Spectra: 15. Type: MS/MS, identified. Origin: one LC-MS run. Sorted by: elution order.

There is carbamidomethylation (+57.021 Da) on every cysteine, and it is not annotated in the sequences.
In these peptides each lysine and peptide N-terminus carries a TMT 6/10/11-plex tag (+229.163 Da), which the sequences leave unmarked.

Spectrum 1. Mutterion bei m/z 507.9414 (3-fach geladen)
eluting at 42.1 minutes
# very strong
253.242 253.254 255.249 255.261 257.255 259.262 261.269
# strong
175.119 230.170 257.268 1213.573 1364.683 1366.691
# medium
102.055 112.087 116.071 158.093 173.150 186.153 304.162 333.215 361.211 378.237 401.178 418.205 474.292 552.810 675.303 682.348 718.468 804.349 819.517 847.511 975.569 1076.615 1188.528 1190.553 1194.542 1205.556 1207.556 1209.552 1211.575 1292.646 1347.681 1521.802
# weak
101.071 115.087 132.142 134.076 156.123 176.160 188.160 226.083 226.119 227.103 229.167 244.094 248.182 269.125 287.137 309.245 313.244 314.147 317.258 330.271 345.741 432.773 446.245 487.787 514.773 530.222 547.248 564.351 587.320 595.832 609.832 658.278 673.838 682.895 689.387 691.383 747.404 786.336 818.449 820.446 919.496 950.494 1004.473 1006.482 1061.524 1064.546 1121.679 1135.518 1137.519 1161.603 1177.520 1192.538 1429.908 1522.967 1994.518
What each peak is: 175.119: y1 +R | 304.162: y2 +E | 418.205: y3 +N | 547.248: y4 +E | 675.303: y5 +Q | 804.349: y6 +E | 1161.603: y7 +K | 361.211: b1 +M | 718.468: b2 +K | 847.511: b3 +E | 975.569: b4 +Q | 552.810: b5 2+ +E | 609.832: b6 2+ +N | 158.093: y1-NH3 | 287.137: y2-NH3 | 401.178: y3-NH3 | 530.222: y4-NH3 | 658.278: y5-NH3 | 786.336: y6-H2O | 333.215: a1 | 819.517: a3 | 1521.802: p | 101.071: Imm-Q | 102.055: Imm-E | 112.087: Imm-R-NH3 | 230.170: intact tag
Top candidate: MKEQENER - 90%
Molecular formula: C57[13C]8H110N16[15N]2O21S; Monoisotopic mass: 1520.8023 Da; Organism: Mytilus galloprovincialis

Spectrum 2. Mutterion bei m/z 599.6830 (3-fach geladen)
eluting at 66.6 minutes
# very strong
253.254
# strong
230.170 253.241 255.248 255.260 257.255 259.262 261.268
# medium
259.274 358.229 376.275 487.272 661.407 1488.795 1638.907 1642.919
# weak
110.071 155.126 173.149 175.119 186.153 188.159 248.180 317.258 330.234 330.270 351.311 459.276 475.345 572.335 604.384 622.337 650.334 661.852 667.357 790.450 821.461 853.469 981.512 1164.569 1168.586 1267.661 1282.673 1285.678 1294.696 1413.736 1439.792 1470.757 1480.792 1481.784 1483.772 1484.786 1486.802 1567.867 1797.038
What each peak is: 376.275: y1 +K | 475.345: y2 +V | 604.384: y3 +E | 661.407: y4 +G | 790.450: y5 +E | 358.229: b1 +Q | 487.272: b2 +E | 650.334: b3 +Y | 661.852: b7 2+ | 330.234: a1 | 459.276: a2 | 622.337: a3 | 1797.038: p | 230.170: intact tag
Top candidate: QEYKEGEVK - 90%
Molecular formula: C72[13C]12H136N15[15N]3O24; Monoisotopic mass: 1796.0288 Da

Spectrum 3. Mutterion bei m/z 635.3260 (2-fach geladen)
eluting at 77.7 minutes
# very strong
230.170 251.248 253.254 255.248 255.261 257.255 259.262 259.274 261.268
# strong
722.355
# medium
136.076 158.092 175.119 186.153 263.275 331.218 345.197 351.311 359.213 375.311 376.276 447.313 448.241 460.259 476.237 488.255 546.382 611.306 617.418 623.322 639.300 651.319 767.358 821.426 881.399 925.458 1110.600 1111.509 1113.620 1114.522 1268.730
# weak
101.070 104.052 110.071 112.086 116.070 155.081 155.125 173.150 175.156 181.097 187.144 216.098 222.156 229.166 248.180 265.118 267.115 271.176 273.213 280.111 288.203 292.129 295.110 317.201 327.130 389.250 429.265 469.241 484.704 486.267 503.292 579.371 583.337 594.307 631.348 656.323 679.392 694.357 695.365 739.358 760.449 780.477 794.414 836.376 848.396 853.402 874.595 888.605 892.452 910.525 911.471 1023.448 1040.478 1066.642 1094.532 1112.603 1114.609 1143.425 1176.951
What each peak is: 175.119: y1 +R | 288.203: y2 +L | 389.250: y3 +T | 503.292: y4 +N | 631.348: y5 +Q | 794.414: y6 +Y | 925.458: y7 +M | 345.197: b1 +D | 476.237: b2 +M | 639.300: b3 +Y | 767.358: b4 +Q | 881.399: b5 +N | 158.092: y1-NH3 | 271.176: y2-NH3 | 486.267: y4-NH3 | 317.201: a1 | 448.241: a2 | 611.306: a3 | 739.358: a4 | 853.402: a5 | 101.070: Imm-Q | 104.052: Imm-M | 112.086: Imm-R-NH3 | 136.076: Imm-Y | 230.170: intact tag
Top candidate: DMYQNTLR - 90%
Molecular formula: C51[13C]4H89N14[15N]O17S; Monoisotopic mass: 1268.6386 Da; Organism: Mytilus galloprovincialis

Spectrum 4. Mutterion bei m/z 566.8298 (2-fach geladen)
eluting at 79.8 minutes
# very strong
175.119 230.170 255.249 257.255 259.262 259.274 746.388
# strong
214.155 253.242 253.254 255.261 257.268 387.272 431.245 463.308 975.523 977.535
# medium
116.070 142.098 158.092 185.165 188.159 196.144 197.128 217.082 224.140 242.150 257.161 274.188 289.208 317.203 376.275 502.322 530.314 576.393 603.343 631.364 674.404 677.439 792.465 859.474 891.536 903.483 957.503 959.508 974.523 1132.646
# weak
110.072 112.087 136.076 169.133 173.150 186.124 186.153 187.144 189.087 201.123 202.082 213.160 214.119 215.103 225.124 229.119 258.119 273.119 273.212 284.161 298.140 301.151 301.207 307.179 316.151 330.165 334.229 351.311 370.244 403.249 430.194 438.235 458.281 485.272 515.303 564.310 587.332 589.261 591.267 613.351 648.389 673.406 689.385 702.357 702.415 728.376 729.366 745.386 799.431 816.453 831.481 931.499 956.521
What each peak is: 175.119: y1 +R | 274.188: y2 +V | 387.272: y3 +I | 603.343: y5 +TD | 702.415: y6 +V | 816.453: y7 +N | 317.203: b1 +S | 431.245: b2 +N | 530.314: b3 +V | 631.364: b4 +T | 746.388: b5 +D | 859.474: b6 +I | 158.092: y1-NH3 | 257.161: y2-NH3 | 370.244: y3-NH3 | 485.272: y4-NH3 | 799.431: y7-NH3 | 613.351: b4-H2O | 728.376: b5-H2O | 729.366: b5-NH3 | 289.208: a1 | 403.249: a2 | 502.322: a3 | 831.481: a6 | 1132.646: p | 298.140: internal VTD-H2O | 316.151: internal VTD | 330.165: internal TDI | 430.194: internal NVTD | 112.087: Imm-R-NH3 | 230.170: intact tag
Top candidate: SNVTDIVR - 99%
Molecular formula: C45[13C]4H86N13[15N]O16; Monoisotopic mass: 1131.6451 Da

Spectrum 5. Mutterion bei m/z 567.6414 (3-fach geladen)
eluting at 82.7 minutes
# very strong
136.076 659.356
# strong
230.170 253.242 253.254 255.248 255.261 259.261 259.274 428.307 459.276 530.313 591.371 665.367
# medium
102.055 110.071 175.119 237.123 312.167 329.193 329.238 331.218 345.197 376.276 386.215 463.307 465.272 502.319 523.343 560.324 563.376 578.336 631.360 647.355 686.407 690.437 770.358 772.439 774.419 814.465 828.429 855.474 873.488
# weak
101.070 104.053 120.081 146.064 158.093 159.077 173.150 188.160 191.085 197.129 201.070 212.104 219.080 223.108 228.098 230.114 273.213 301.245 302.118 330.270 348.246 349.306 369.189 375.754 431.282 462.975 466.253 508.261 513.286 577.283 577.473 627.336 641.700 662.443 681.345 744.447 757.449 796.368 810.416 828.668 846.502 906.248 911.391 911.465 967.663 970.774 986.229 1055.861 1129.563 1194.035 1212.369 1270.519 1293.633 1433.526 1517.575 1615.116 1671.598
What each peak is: 376.276: y1 +K | 463.307: y2 +S | 578.336: y3 +D | 665.367: y4 +S | 828.429: y5 +Y | 331.218: b1 +T | 459.276: b2 +Q | 530.313: b3 +A | 659.356: b4 +E | 772.439: b5 +I | 873.488: b6 +T | 560.324: y3-H2O | 647.355: y4-H2O | 810.416: y5-H2O | 911.465: y6-H2O | 513.286: b3-NH3 | 855.474: b6-H2O | 431.282: a2 | 502.319: a3 | 631.360: a4 | 744.447: a5 | 101.070: Imm-Q | 102.055: Imm-E | 136.076: Imm-Y | 230.170: intact tag
Top candidate: TQAEITYSDSK - 99%
Molecular formula: C68[13C]8H123N15[15N]2O26; Monoisotopic mass: 1699.9034 Da

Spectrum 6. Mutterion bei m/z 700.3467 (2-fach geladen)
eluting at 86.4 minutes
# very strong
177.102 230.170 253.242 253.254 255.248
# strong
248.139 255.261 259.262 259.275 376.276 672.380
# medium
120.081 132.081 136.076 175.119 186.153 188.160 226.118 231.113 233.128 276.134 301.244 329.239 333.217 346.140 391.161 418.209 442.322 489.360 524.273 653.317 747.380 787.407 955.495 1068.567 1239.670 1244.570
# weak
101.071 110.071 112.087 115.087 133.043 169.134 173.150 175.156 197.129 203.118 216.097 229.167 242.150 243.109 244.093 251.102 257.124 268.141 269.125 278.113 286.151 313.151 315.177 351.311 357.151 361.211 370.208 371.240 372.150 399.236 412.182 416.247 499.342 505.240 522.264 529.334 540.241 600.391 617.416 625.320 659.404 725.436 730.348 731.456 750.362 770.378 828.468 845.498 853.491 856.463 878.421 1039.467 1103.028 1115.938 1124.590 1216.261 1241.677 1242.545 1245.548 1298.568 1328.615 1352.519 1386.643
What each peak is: 175.119: y1 +R | 522.264: y4 +SPY | 747.380: y6 +PQ | 1039.467: y8 +YE | 361.211: b1 +M | 524.273: b2 +Y | 653.317: b3 +E | 750.362: b4 +P | 878.421: b5 +Q | 418.209: y3-NH3 | 505.240: y4-NH3 | 730.348: y6-NH3 | 333.217: a1 | 625.320: a3 | 101.071: Imm-Q | 112.087: Imm-R-NH3 | 136.076: Imm-Y | 230.170: intact tag
Top candidate: MYEPQSPYR - 90%
Molecular formula: C60[13C]4H95N14[15N]O18S; Monoisotopic mass: 1398.6805 Da; Organism: Mytilus galloprovincialis

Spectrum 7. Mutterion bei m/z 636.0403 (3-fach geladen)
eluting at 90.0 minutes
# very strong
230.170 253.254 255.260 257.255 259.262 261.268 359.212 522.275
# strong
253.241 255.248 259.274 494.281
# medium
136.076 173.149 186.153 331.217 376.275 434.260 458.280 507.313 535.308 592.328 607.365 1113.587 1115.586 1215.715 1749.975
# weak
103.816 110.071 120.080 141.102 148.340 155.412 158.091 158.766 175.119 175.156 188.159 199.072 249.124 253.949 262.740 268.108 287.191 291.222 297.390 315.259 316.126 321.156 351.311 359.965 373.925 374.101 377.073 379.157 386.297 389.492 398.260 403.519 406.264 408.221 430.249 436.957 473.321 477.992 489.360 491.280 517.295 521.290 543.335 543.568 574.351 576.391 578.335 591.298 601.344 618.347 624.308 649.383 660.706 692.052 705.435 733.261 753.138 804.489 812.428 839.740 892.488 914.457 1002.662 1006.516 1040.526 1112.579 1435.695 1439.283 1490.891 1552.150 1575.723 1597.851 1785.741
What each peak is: 376.275: y1 +K | 489.360: y2 +I | 576.391: y3 +S | 705.435: y4 +E | 1006.516: y7 +DAD | 359.212: b1 +E | 430.249: b2 +A | 543.335: b3 +L | 601.344: b7 2+ | 331.217: a1 | 230.170: intact tag
Top candidate: EALKDADESIK - 90%
Molecular formula: C75[13C]12H147N16[15N]3O27; Monoisotopic mass: 1905.1027 Da; Organism: Mytilus galloprovincialis

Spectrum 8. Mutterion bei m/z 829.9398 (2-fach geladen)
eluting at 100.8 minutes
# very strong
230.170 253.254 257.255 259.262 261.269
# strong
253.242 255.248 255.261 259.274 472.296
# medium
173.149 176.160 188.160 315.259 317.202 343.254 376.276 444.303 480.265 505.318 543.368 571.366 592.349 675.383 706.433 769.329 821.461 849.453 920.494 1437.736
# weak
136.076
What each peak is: 376.276: y1 +K | 505.318: y2 +E | 592.349: y3 +S | 343.254: b1 +I | 472.296: b2 +E | 571.366: b3 +V | 849.453: b5 +YD | 920.494: b6 +A | 675.383: y4-CH4SO | 315.259: a1 | 444.303: a2 | 543.368: a3 | 821.461: a5 | 136.076: Imm-Y | 230.170: intact tag
Top candidate: IEVYDAM(ox)SEK - 99%
Molecular formula: C67[13C]8H121N13[15N]2O24S; Monoisotopic mass: 1657.8639 Da

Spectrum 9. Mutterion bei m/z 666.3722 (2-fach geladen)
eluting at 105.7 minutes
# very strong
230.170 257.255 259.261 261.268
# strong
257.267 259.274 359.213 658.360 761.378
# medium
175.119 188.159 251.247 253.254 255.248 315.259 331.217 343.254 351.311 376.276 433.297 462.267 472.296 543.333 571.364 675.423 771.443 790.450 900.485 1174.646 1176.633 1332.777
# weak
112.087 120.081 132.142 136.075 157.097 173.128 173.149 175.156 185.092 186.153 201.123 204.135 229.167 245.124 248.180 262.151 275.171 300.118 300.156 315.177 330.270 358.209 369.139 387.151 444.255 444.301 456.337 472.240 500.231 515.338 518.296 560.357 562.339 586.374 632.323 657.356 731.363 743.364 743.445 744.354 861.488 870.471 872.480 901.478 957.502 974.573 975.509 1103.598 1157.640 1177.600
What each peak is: 175.119: y1 +R | 262.151: y2 +S | 462.267: y4 +SL | 761.378: y7 +PSD | 343.254: b1 +I | 456.337: b2 +I | 571.364: b3 +D | 870.471: b6 +PSD | 957.502: b7 +S | 245.124: y2-NH3 | 358.209: y3-NH3 | 444.255: y4-H2O | 743.364: y7-H2O | 744.354: y7-NH3 | 315.259: a1 | 112.087: Imm-R-NH3 | 230.170: intact tag
Top candidate: IIDPSDSLSR - 90%
Molecular formula: C54[13C]4H99N14[15N]O20; Monoisotopic mass: 1330.7295 Da; Organism: Mytilus galloprovincialis
Probably co-isolated: ELADLEGK/2 at m/z 666.89, with 376.276: y1 | 433.297: y2 | 472.296: b2 | 543.333: b3 | 562.339: y3 | 658.360: b4 | 675.423: y4 | 771.443: b5 | 790.450: y5 | 861.488: y6 | 900.485: b6 | 974.573: y7

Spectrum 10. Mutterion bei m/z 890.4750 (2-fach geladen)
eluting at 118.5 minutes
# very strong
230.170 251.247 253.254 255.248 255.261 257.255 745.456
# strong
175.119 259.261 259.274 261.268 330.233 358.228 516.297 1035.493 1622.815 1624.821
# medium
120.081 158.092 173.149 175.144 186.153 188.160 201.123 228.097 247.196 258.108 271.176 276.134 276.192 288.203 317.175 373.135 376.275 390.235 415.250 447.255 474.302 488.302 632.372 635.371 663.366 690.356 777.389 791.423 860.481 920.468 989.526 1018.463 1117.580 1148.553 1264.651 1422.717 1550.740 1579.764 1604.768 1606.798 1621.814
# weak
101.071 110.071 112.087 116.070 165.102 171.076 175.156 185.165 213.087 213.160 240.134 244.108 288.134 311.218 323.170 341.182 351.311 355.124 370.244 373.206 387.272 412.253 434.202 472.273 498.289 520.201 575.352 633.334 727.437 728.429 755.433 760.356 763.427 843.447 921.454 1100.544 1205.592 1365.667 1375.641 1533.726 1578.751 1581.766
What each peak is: 175.119: y1 +R | 288.203: y2 +L | 387.272: y3 +V | 474.302: y4 +S | 575.352: y5 +T | 632.372: y6 +G | 745.456: y7 +L | 860.481: y8 +D | 989.526: y9 +E | 1117.580: y10 +Q | 1264.651: y11 +F | 1422.717: y13 +GT | 358.228: b1 +Q | 415.250: b2 +G | 516.297: b3 +T | 663.366: b4 +F | 791.423: b5 +Q | 920.468: b6 +E | 1035.493: b7 +D | 1205.592: b9 +LG | 158.092: y1-NH3 | 271.176: y2-NH3 | 370.244: y3-NH3 | 728.429: y7-NH3 | 498.289: b3-H2O | 1018.463: b7-NH3 | 330.233: a1 | 488.302: a3 | 635.371: a4 | 763.427: a5 | 355.124: internal QED-H2O | 373.135: internal QED | 434.202: internal GTFQ | 520.201: internal FQED | 101.071: Imm-Q | 112.087: Imm-R-NH3 | 120.081: Imm-F | 230.170: intact tag
Top candidate: QGTFQEDLGTSVLR - 99%
Molecular formula: C74[13C]4H127N20[15N]O26; Monoisotopic mass: 1778.9366 Da

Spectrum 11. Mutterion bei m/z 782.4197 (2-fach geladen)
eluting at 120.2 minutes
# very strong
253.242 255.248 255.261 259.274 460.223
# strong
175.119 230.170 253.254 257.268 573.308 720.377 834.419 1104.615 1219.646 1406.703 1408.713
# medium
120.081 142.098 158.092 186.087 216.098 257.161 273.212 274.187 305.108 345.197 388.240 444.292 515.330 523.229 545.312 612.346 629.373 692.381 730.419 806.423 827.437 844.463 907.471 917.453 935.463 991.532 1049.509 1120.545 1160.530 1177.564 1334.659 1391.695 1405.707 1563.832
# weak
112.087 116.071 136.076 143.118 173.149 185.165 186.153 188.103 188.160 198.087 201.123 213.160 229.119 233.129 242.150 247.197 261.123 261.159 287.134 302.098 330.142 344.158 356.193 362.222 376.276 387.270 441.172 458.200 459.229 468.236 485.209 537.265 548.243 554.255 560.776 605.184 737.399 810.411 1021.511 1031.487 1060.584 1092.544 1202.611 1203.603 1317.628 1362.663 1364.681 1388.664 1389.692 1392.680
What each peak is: 175.119: y1 +R | 274.187: y2 +V | 387.270: y3 +I | 444.292: y4 +G | 515.330: y5 +A | 629.373: y6 +N | 730.419: y7 +T | 844.463: y8 +N | 991.532: y9 +F | 1104.615: y10 +L | 1219.646: y11 +D | 345.197: b1 +D | 460.223: b2 +D | 573.308: b3 +L | 720.377: b4 +F | 834.419: b5 +N | 935.463: b6 +T | 1049.509: b7 +N | 1120.545: b8 +A | 1177.564: b9 +G | 158.092: y1-NH3 | 257.161: y2-NH3 | 612.346: y6-NH3 | 827.437: y8-NH3 | 1202.611: y11-NH3 | 917.453: b6-H2O | 545.312: a3 | 692.381: a4 | 806.423: a5 | 907.471: a6 | 1021.511: a7 | 1092.544: a8 | 1563.832: p | 185.165: internal IV-CO | 186.087: internal NA | 188.103: internal NT-CO | 198.087: internal NT-H2O | 201.123: internal DL-CO | 213.160: internal IV | 216.098: internal NT | 229.119: internal DL | 242.150: internal AGI | 261.159: internal LF | 287.134: internal TNA | 330.142: internal NTN | 344.158: internal TNAG | 356.193: internal NAGI | 112.087: Imm-R-NH3 | 120.081: Imm-F | 230.170: intact tag
Top candidate: DDLFNTNAGIVR - 99%
Molecular formula: C65[13C]4H111N18[15N]O22; Monoisotopic mass: 1562.8256 Da; Organism: Mytilus galloprovincialis

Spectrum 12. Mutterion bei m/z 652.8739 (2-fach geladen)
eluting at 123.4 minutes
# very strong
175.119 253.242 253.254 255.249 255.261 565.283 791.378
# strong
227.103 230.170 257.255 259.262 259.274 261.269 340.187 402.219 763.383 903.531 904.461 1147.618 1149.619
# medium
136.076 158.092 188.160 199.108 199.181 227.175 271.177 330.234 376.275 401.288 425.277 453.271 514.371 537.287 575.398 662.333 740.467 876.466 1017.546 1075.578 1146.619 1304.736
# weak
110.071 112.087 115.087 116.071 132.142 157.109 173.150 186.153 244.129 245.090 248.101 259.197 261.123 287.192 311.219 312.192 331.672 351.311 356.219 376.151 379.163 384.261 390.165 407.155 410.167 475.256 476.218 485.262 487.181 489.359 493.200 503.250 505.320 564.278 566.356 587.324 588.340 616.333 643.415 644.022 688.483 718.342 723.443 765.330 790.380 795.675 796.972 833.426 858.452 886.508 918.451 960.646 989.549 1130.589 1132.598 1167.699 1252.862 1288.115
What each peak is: 175.119: y1 +R | 401.288: y3 +LI | 514.371: y4 +L | 643.415: y5 +E | 740.467: y6 +P | 903.531: y7 +Y | 287.192: b1 +G | 402.219: b2 +D | 565.283: b3 +Y | 662.333: b4 +P | 791.378: b5 +E | 904.461: b6 +L | 1017.546: b7 +L | 157.109: y1-H2O | 158.092: y1-NH3 | 271.177: y2-NH3 | 384.261: y3-NH3 | 723.443: y6-NH3 | 886.508: y7-NH3 | 259.197: a1 | 537.287: a3 | 763.383: a5 | 876.466: a6 | 989.549: a7 | 1304.736: p | 340.187: internal PEL | 356.219: internal ELL | 376.151: internal DYP | 390.165: internal YPE | 453.271: internal PELL | 503.250: internal YPEL | 566.356: internal PELLI | 112.087: Imm-R-NH3 | 136.076: Imm-Y | 230.170: intact tag
Top candidate: GDYPELLIR - 99%
Molecular formula: C57[13C]4H98N13[15N]O17; Monoisotopic mass: 1303.7339 Da

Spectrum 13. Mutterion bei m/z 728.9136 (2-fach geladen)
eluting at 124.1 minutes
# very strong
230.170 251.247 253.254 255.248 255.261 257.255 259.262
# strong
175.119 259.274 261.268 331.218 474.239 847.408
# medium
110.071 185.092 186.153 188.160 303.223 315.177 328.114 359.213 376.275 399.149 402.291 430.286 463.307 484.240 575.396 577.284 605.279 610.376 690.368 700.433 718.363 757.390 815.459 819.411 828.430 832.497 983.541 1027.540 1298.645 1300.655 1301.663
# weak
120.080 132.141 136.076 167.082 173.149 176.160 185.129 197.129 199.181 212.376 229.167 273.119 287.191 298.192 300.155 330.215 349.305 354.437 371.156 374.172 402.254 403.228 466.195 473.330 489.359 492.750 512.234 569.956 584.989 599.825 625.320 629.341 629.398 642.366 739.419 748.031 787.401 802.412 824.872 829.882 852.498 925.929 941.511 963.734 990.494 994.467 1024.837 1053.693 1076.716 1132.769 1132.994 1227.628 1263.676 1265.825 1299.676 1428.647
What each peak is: 175.119: y1 +R | 403.228: y3 +LD | 629.398: y5 +LL | 700.433: y6 +A | 815.459: y7 +D | 1027.540: y9 +PD | 331.218: b1 +T | 430.286: b2 +V | 642.366: b4 +PD | 757.390: b5 +D | 828.430: b6 +A | 941.511: b7 +L | 273.119: y2-NH3 | 303.223: a1 | 402.291: a2 | 230.170: intact tag
Top candidate: TVPDDALLLDR - 90%
Molecular formula: C61[13C]4H110N15[15N]O21; Monoisotopic mass: 1455.8136 Da; Organism: Mytilus galloprovincialis
Probably co-isolated: EDMLEFSK/2 at m/z 728.89, with 376.275: y1 | 463.307: y2 | 474.239: b2 | 605.279: b3 | 610.376: y3 | 718.363: b4 | 739.419: y4 | 847.408: b5 | 852.498: y5 | 983.541: y6

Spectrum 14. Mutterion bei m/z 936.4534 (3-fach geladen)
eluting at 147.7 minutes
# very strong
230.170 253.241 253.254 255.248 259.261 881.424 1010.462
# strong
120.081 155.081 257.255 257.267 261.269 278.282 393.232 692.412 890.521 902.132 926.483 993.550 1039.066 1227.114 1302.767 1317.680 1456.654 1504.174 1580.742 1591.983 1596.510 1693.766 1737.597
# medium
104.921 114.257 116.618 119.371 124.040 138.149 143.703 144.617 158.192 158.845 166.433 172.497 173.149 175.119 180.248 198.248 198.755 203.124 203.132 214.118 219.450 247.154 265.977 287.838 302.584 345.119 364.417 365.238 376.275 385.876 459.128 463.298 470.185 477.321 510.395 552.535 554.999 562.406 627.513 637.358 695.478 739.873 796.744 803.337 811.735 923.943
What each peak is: 376.275: y1 +K | 477.321: y2 +T | 692.412: y4 +SQ | 993.550: y7 +PGF | 393.232: b1 +Y | 637.358: b3 +PF | 881.424: b5 +ED | 1010.462: b6 +E | 365.238: a1 | 120.081: Imm-F | 230.170: intact tag
Top candidate: YPFEDEPQEDFTSPGFSQTK - 90%
Molecular formula: C122[13C]8H185N25[15N]2O42; Monoisotopic mass: 2806.3380 Da; Organism: Mytilus galloprovincialis

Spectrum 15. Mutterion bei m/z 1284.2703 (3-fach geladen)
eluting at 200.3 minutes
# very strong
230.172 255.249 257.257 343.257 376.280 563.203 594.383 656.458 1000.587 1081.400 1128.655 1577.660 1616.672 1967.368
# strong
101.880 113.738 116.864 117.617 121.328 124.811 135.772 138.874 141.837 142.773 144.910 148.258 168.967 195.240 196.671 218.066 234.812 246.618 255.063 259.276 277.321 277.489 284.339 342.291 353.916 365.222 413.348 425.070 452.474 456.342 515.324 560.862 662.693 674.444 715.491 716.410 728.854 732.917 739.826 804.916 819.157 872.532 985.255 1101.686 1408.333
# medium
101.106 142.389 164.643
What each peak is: 376.280: y1 +K | 594.383: y3 +AF | 728.854: y11 2+ | 343.257: b1 +L | 456.342: b2 +L | 656.458: b4 +SL | 872.532: b6 +SE | 1000.587: b7 +Q | 1128.655: b8 +Q | 230.172: intact tag
Top candidate: LLSLSEQQLVDCSGDYGNEGCNGGLMDDAFK - 90%
Molecular formula: C156[13C]8H258N40[15N]2O58S3; Monoisotopic mass: 3849.7901 Da

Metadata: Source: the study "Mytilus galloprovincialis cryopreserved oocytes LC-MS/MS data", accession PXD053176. The biological source of the sample is Mytilus galloprovincialis. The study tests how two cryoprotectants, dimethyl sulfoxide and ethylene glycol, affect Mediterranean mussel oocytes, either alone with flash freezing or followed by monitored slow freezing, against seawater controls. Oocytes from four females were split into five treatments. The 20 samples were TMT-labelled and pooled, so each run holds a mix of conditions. Recorded for this sample: material: oocytes; multiplexed conditions: seawater control, DMSO 1.5 M, ethylene glycol 1.5 M, each cryoprotectant with flash freezing or monitored slow freezing; fraction: 3. Proteolysis: trypsin. Acquired on LTQ Orbitrap Elite.